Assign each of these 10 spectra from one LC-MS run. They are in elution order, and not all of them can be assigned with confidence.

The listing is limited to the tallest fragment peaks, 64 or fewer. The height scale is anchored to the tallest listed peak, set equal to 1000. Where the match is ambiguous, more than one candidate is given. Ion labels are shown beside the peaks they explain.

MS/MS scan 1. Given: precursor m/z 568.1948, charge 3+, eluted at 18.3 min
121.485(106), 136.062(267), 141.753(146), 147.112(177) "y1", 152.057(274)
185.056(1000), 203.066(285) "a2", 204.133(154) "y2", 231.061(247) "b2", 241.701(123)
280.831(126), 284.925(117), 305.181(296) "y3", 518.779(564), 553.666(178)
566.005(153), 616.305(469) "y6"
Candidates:
#1 DDDS(+79.97)DDESQSSHTGK (0.45)
#2 DDDSDDES(+79.97)QSSHTGK (0.35)
Too few site-determining ions to place the modification firmly.
Protein match: E3 UFM1-protein ligase 1 (UFL1, O94874)

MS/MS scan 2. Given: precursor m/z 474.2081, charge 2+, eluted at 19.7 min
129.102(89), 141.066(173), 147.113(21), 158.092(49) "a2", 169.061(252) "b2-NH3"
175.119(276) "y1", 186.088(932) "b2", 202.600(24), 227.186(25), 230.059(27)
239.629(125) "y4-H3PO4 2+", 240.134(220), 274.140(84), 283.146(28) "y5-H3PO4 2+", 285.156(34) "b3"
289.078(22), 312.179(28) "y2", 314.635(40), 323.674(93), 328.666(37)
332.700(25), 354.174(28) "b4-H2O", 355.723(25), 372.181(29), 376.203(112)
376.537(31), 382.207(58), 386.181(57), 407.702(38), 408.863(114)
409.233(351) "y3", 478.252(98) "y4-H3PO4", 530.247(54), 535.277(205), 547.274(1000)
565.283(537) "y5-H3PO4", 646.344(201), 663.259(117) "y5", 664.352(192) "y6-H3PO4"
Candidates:
#1 ANVSS(+79.97)PHR (0.98)
Modifications: phosphorylation on S5 | Molecular formula: C35H59N14O15P | Share of listed intensity explained: 52% | Protein match: Proteasome inhibitor PI31 subunit (PSMF1, Q92530)

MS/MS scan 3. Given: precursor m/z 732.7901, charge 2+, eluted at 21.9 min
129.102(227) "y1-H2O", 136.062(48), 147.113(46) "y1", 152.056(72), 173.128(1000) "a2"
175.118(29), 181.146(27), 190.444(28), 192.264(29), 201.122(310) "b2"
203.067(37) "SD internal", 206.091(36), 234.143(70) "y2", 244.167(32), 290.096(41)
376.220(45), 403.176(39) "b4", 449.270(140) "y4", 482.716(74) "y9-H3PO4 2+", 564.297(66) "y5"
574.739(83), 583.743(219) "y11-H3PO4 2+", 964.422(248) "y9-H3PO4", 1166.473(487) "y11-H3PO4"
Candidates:
#1 SLSDS(+79.97)ESDDSKSK (0.50)
#2 SLSDSES(+79.97)DDSKSK (0.50)
Too few site-determining ions to place the modification firmly.
Protein match: Chromobox protein homolog 3 (CBX3, Q13185)

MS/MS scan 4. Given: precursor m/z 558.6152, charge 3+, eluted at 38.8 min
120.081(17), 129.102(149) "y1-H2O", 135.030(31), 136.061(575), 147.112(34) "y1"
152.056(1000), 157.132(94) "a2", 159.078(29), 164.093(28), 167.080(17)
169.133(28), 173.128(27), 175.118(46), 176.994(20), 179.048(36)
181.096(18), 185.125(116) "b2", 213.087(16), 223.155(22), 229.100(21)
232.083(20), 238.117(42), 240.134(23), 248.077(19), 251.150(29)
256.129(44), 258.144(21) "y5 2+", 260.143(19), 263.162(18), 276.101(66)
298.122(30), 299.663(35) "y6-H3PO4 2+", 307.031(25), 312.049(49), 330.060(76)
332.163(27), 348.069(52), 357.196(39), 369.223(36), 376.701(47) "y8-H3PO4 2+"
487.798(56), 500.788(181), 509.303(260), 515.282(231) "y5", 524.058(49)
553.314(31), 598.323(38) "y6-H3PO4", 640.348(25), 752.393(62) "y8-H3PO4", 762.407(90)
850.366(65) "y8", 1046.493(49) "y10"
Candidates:
#1 LASPMKPVPGT(+79.97)PPSSK (0.90)
Modifications: phosphorylation on T11 | Molecular formula: C71H121N18O24PS | Share of listed intensity explained: 23% | Protein match: Mediator of RNA polymerase II transcription subunit 1 (MED1, Q15648)

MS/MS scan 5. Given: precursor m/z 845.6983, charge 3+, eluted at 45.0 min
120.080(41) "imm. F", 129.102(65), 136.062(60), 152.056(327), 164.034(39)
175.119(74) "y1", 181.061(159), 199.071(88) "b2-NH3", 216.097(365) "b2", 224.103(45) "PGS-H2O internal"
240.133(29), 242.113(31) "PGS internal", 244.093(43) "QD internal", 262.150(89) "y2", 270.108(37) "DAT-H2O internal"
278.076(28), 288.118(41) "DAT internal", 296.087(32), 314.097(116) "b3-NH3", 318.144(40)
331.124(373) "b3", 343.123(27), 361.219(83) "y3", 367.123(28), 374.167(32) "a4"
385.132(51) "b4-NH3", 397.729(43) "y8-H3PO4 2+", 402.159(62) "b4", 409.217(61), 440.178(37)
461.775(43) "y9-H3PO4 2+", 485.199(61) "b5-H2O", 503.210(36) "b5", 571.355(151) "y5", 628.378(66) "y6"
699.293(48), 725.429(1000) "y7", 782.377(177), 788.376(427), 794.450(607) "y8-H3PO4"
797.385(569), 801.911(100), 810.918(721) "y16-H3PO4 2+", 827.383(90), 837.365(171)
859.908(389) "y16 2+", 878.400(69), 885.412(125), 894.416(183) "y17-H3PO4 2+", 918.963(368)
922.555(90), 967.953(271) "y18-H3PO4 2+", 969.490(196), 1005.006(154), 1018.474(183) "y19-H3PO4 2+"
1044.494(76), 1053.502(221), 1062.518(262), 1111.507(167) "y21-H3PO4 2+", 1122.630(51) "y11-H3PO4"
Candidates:
#1 SQDATFS(+79.97)PGSEQAEKS(+79.97)PGPIVSR (0.99)
Modifications: phosphorylation on S7 and phosphorylation on S16 | Molecular formula: C100H161N29O44P2 | Share of listed intensity explained: 58% | Protein match: Zinc finger C3HC-type protein 1 (ZC3HC1, Q86WB0)

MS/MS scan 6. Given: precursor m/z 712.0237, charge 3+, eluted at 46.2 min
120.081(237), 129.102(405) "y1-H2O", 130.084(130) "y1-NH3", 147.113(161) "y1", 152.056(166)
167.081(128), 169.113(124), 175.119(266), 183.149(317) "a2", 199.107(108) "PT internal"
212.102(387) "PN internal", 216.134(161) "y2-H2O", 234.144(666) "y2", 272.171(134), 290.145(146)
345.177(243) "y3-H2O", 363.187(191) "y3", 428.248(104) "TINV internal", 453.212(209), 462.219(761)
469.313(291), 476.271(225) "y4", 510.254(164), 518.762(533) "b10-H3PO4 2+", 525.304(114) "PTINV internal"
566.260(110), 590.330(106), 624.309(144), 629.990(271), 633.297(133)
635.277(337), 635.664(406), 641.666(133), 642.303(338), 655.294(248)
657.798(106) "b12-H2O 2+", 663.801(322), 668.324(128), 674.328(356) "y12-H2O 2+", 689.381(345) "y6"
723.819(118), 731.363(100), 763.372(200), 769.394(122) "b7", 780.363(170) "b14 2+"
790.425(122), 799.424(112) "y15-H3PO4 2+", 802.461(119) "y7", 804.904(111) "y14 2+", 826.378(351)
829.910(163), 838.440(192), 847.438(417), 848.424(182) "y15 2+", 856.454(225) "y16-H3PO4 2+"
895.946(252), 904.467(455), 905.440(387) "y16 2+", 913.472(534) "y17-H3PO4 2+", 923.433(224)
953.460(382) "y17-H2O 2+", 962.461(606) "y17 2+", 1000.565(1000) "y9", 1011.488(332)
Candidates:
#1 LPNNSSRPST(+79.97)PTINVLESK (0.70)
#2 LPNNSSRPS(+79.97)TPTINVLESK (0.30)
Too few site-determining ions to place the modification firmly.
Protein match: Histone-lysine N-methyltransferase EZH2 (EZH2, Q15910)

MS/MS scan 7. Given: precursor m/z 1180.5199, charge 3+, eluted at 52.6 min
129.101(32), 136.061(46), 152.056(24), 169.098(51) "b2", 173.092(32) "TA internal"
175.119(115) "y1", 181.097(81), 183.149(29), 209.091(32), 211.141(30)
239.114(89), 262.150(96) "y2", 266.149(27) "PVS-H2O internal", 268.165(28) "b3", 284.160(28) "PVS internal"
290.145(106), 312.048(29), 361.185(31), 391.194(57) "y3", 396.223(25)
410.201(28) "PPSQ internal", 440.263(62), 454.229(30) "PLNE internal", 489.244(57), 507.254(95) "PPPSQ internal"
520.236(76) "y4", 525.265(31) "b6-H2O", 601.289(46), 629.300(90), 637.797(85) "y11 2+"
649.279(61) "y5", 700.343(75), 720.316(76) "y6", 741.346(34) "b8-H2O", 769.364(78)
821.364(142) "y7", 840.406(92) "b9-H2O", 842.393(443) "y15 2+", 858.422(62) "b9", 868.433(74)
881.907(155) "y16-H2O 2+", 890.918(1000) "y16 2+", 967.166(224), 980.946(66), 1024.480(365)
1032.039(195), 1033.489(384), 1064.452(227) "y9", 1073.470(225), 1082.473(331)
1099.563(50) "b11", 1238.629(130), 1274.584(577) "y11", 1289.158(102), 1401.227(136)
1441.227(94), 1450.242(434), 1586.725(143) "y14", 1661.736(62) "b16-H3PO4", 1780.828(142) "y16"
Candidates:
#1 APVSSTESVIQSNT(+79.97)PT(+79.97)PPPSQPLNETAEEESR (0.45)
#2 APVSSTESVIQS(+79.97)NT(+79.97)PTPPPSQPLNETAEEESR (0.45)
#3 APVSSTESVIQS(+79.97)NTPT(+79.97)PPPSQPLNETAEEESR (0.10)
Too few site-determining ions to place the modification firmly.
Protein match: Echinoderm microtubule-associated protein-like 4 (EML4, Q9HC35)

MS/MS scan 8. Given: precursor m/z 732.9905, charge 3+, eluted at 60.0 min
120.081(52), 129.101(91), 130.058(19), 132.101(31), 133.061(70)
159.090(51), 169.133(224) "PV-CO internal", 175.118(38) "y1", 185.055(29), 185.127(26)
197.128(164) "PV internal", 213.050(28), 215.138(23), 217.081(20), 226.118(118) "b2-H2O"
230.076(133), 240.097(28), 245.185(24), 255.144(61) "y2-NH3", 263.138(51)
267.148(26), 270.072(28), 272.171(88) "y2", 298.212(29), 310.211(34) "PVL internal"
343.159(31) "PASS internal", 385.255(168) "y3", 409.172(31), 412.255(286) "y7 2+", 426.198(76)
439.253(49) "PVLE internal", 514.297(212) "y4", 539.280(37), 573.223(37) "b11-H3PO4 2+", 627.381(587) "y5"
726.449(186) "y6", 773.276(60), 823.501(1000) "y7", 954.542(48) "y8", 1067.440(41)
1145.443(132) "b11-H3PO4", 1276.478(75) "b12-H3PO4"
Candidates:
#1 DKPASSMS(+79.97)DDEMPVLEIPR (0.35)
#2 DKPASS(+79.97)MSDDEMPVLEIPR (0.30)
#3 DKPAS(+79.97)SMSDDEMPVLEIPR (0.25)
Too few site-determining ions to place the modification firmly.
Protein match: Transcriptional-regulating factor 1 (TRERF1, Q96PN7)

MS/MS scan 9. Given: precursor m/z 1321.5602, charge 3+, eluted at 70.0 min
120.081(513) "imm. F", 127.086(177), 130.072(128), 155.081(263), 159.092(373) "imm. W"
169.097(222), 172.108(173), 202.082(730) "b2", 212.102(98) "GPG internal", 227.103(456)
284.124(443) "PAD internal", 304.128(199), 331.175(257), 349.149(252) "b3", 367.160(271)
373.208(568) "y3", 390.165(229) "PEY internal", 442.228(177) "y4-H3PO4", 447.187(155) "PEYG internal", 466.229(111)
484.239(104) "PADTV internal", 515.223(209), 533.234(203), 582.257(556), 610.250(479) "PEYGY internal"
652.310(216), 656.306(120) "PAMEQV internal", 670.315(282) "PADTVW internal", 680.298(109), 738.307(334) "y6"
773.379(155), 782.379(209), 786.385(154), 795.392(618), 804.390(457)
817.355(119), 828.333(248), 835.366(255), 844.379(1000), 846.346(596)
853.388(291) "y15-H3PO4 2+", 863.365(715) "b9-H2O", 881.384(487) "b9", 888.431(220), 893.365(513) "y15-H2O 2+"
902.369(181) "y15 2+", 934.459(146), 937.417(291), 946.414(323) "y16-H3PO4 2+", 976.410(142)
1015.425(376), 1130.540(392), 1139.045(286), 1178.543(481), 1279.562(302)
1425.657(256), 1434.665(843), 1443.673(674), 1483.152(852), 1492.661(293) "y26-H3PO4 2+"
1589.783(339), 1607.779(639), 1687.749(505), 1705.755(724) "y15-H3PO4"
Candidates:
#1 SNFSSGPGFPEYGYPADTVWPAMEQVS(+79.97)SRPTS(+79.97)PEK (0.40)
#2 SNFSSGPGFPEYGYPADTVWPAMEQVSS(+79.97)RPTS(+79.97)PEK (0.20)
Too few site-determining ions to place the modification firmly.

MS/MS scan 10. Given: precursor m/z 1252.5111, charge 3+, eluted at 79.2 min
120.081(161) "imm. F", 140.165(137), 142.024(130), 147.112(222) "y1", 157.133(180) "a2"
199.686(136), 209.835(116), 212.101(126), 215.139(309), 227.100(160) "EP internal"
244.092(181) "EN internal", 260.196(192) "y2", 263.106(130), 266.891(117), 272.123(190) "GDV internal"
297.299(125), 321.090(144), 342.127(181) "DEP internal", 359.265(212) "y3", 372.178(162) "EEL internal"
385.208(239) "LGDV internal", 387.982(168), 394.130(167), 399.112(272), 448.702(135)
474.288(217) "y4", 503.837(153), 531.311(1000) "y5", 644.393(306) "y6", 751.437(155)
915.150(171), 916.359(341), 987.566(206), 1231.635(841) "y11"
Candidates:
#1 ALENGDADEPS(+79.97)FS(+79.97)DPEDFVDDVSEEELLGDVLK (0.55)

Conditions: The sample derives from Homo sapiens. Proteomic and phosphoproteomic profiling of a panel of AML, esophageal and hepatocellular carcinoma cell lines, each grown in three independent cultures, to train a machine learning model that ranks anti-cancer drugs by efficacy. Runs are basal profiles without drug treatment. Proteins were proteolysed with trypsin. Spectrometer: Q Exactive Plus.